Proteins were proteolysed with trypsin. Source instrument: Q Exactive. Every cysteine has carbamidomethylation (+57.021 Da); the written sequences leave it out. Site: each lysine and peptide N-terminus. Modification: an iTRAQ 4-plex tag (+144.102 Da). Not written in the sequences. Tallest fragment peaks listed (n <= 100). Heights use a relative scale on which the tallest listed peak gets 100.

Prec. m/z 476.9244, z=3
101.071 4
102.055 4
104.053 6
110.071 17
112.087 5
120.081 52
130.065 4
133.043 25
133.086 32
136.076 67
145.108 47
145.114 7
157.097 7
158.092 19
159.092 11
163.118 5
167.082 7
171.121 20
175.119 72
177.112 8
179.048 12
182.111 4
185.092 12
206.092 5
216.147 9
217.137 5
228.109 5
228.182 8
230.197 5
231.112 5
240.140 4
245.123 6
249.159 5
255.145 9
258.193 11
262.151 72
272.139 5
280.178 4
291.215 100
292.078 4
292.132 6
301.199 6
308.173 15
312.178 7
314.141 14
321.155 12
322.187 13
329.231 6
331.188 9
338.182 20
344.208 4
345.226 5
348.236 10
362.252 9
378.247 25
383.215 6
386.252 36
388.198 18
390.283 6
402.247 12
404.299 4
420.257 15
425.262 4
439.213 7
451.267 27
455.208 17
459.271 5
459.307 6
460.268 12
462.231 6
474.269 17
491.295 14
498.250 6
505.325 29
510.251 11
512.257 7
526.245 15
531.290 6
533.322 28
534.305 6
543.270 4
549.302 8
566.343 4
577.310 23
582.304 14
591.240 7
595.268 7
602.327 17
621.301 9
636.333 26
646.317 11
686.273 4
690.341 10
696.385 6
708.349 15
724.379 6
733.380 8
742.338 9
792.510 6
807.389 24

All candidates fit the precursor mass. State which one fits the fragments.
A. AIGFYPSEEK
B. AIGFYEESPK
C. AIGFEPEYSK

The answer is A.

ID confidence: 0.99
Marked peaks: 291.215 (y1), 136.076 (immonium Y), 120.081 (immonium F), 145.108 (tag ion), 386.252 (b3), 505.325 (a4), 533.322 (b4), 636.333 (y4), 420.257 (y2), 402.247 (y2-H2O), 216.147 (b1), 733.380 (y5), 549.302 (y3), 696.385 (b5), 329.231 (b2), 531.290 (y3-H2O), 102.055 (immonium E)